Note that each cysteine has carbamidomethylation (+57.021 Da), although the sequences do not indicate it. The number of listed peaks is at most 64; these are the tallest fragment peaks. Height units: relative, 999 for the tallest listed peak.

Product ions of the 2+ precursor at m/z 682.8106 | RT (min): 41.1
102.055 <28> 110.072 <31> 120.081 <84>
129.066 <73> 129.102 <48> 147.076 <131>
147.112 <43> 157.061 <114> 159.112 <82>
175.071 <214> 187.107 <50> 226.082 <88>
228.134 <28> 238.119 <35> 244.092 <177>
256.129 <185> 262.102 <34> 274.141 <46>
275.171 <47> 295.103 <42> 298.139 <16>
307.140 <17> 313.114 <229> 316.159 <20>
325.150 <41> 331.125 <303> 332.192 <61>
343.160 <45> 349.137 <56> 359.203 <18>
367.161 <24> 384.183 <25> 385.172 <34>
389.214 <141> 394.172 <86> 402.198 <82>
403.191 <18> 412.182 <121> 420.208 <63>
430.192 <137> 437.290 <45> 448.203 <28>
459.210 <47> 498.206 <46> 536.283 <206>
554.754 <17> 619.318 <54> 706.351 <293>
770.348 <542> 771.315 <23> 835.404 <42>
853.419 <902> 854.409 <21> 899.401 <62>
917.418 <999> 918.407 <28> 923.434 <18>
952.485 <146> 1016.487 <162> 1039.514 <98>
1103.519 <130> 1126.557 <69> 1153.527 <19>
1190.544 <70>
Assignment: SSSSVFSM[Oxidation]FGGGAK
Assignment confidence: 99%
Close rivals: none
Elemental formula: C58H89N15O21S | Error: -0.9 ppm | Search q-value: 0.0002 | Source protein: RanBD1 domain-containing protein (SMACR_01879, A0A8S8ZYP0) | Protein's organism: Sordaria macrospora | Specificity: one end was not made by the enzyme | Order not shown by the fragments: S7-M8, G12-A13
Peak identities: [(147.112, "y1 +K"), (275.171, "y3 +GA"), (332.192, "y4 +G"), (389.214, "y5 +G"), (536.283, "y6 +F"), (770.348, "y8 +SM[Oxidation]"), (917.418, "y9 +F"), (459.210, "y9 2+"), (1016.487, "y10 +V"), (1103.519, "y11 +S"), (1190.544, "y12 +S"), (175.071, "b2 +SS"), (262.102, "b3 +S"), (349.137, "b4 +S"), (448.203, "b5 +V"), (129.102, "y1-H2O"), (619.318, "y7-CH4SO"), (706.351, "y8-CH4SO"), (853.419, "y9-CH4SO"), (899.401, "y9-H2O"), (952.485, "y10-CH4SO"), (1039.514, "y11-CH4SO"), (1126.557, "y12-CH4SO"), (157.061, "b2-H2O"), (244.092, "b3-H2O"), (331.125, "b4-H2O"), (430.192, "b5-H2O"), (147.076, "a2"), (420.208, "a5"), (129.066, "int(GA)"), (159.112, "int(SV-CO)"), (187.107, "int(SV)"), (256.129, "int(SSV-H2O)"), (274.141, "int(SSV)"), (120.081, "imm(F)")]

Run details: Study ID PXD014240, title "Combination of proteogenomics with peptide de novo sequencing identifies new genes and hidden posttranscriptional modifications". The sample is from Sordaria macrospora. Conditions of this sample: strain: R19027 (wild type); genotype: wild type; genome: PRJNA391581; material: mycelium; time: 7 days; medium: BMM liquid medium; method: trypsin digestion, pH 8. The digesting enzyme was trypsin.